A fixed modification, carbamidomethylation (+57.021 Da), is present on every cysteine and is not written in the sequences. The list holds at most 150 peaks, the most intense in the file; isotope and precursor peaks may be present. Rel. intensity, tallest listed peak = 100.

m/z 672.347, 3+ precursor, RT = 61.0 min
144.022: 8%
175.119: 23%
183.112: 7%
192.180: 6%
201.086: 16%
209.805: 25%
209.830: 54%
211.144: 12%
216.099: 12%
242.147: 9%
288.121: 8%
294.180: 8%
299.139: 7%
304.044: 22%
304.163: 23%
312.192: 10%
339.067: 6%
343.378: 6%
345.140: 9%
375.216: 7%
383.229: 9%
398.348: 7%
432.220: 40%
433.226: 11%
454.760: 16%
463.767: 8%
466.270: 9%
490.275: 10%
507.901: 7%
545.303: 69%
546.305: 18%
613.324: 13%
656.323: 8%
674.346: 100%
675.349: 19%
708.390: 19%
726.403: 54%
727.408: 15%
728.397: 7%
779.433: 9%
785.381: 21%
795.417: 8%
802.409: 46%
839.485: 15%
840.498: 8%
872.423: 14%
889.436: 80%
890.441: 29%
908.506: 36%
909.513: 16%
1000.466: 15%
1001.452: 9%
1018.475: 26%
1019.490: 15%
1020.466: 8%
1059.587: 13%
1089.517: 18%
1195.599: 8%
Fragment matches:
ion	m/z
y_5	674.346
y_7	889.436
y_4	545.303
b_7	726.403
y_6	802.409
y_3	432.220
b_9-H2O	908.506
y_7 iso1	890.441
y_8	1018.475
y_2	304.163
y_1	175.119
y_6-NH3	785.381
b_7-H2O	708.390
y_5 iso1	675.349
y_4 iso1	546.305
y_9	1089.517
internal-AE	201.086
b_9-H2O iso1	909.513
b_8	839.485
y_8-H2O	1000.466
b_7 iso1	727.408
b_2	211.144
internal-SQ	216.099
y_3 iso1	433.226
internal-PLT	312.192
internal-PLTA	383.229
y_8-NH3	1001.452
internal-IQ	242.147
internal-ESQ	345.140
internal-PLT-H2O	294.180
internal-SAE	288.121
Peptide call: IPLTATELSAESQEIQER, probability 0.98
Modifications: none
Chemical formula: C85H143N23O33
Calculated monoisotopic mass: 2014.0219 Da
Share of listed intensity explained: 71%
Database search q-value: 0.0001
Measured neutral mass: 2014.019 Da
Order taken from the database: I1-P2, L3-E7

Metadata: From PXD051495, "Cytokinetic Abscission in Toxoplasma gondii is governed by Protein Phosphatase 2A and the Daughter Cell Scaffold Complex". The sample was taken from Toxoplasma gondii. Cleavage enzyme: trypsin. Data acquired on Q Exactive HF.